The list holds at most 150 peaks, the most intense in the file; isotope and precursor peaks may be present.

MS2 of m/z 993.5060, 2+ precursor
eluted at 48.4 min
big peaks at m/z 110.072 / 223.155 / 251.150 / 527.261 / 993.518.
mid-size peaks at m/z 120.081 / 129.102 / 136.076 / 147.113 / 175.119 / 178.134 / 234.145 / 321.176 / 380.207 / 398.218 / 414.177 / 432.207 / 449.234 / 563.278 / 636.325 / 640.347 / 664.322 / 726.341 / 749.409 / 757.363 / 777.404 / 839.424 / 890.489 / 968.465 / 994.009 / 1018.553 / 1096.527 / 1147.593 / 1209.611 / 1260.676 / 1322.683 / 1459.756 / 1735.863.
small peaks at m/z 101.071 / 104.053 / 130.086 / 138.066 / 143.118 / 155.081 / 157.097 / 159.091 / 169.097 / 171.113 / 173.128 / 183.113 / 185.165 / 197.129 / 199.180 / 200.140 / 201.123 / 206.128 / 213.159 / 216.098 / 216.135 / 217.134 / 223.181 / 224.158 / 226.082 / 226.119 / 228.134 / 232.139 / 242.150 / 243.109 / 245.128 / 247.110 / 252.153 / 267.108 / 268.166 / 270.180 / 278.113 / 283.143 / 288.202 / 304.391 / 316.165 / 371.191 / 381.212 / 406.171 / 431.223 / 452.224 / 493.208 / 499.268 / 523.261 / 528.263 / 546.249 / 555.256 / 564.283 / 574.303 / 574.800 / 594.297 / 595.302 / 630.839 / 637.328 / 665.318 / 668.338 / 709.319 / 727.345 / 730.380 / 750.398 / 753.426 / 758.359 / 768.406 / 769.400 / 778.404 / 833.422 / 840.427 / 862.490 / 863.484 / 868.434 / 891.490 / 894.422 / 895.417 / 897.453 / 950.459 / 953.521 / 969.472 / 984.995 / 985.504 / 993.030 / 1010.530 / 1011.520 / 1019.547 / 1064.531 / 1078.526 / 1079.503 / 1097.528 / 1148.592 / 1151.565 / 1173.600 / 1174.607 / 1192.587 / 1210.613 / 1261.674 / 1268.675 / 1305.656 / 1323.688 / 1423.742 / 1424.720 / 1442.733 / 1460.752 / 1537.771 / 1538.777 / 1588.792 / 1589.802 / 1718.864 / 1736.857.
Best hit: unknown
Neutral mass: 1984.997 Da

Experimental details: Sample species: Prorocentrum donghaiense. Conditions of this sample: material: cells (field phytoplankton); setting: coastal sea, dinoflagellate bloom area; extract: tryptic peptides, high-pH reversed-phase fraction. Protease used: trypsin. The mass spectrometer used was Q Exactive HF, with HCD as the fragmentation method.